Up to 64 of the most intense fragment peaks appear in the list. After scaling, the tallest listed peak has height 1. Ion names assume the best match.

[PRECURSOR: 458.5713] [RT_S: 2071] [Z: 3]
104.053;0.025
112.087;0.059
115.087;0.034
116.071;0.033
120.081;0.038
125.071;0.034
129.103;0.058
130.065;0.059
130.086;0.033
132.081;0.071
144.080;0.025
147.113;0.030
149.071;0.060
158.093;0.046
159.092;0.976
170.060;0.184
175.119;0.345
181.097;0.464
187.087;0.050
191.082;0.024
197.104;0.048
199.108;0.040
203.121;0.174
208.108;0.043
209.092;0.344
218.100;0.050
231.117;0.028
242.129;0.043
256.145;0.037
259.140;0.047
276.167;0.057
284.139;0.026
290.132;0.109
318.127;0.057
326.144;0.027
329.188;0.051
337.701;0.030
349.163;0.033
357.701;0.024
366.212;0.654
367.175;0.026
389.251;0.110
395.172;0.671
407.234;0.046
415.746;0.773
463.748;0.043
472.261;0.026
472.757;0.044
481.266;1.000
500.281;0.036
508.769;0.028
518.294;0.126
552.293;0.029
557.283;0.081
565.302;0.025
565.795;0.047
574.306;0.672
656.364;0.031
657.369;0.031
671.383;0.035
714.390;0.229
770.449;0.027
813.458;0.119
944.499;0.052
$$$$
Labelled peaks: M immonium (104.053), R-NH3 immonium (112.087), y1-NH3 (158.093), W immonium (159.092), y1 (175.119), a2 (199.108), internal MV-CO (203.121), b2-H2O (209.092), internal MV (231.117), internal PW-CO (256.145), y2-NH3 (259.140), y2 (276.167), internal PW (284.139), internal WM-CO (290.132), internal WM (318.127), y5-NH3(2+) (329.188), y5(2+) (337.701), y6-NH3(2+) (357.701), y6(2+) (366.212), y3 (389.251), b3-H2O (395.172), y7-NH3(2+) (407.234), y7(2+) (415.746), y8-H2O(2+) (472.261), y8-NH3(2+) (472.757), y8(2+) (481.266), y4-H2O (500.281), y4 (518.294), y9-H2O(2+) (565.302), y9-NH3(2+) (565.795), y9(2+) (574.306), y5-NH3 (657.369), y6-NH3 (714.390), y7-NH3 (813.458), y8-NH3 (944.499)
Candidate: EPWMVGRELTR [very strong, 99%]
Mods: none
Formula: C60H96N18O17S
Precursor mass error: -0.1 ppm

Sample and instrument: Conditions of this sample: run type: standard. Spectra were acquired by HCD fragmentation. Sample: chemically synthesised peptides.